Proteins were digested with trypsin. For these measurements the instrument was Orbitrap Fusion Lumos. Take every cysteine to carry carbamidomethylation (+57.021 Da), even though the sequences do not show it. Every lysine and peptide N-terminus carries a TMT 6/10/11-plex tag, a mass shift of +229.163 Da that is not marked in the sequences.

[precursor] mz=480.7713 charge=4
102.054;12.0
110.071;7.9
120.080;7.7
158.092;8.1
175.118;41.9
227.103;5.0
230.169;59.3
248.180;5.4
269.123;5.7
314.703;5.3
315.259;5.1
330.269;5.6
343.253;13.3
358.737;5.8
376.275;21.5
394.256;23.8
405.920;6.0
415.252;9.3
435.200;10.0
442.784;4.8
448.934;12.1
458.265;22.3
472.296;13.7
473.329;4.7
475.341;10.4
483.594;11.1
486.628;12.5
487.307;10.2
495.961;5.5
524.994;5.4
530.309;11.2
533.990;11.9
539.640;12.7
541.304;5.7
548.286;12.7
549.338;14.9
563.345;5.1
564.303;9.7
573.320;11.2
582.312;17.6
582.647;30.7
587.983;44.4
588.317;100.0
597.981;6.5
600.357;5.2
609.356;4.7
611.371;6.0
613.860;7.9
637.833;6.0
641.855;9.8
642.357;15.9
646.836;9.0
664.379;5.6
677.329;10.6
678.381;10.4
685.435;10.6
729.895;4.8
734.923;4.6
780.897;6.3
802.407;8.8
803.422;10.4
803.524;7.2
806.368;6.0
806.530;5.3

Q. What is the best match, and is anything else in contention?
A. IEREKEELMER (near certain)

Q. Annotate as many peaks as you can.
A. 102.054 [Imm-E], 158.092 [y1-NH3], 175.118 [y1], 230.169 [cleaved tag], 314.703 [b3++], 315.259 [a1], 343.253 [b1], 415.252 [b6+++], 435.200 [y3], 458.265 [b7+++], 472.296 [b2], 483.594 [y9+++], 495.961 [b8+++], 539.640 [b9+++], 548.286 [y4], 549.338 [b5-NH3++], 582.312 [y7++], 582.647 [b10+++], 611.371 [b3-NH3], 613.860 [b6-NH3++], 637.833 [y8-H2O++], 646.836 [y8++], 677.329 [y5], 678.381 [b7-NH3++], 734.923 [b8-NH3++], 780.897 [y10-NH3++], 806.368 [y6]

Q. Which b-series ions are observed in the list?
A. b1, b2, b3, b6, b7, b8, b9 and b10.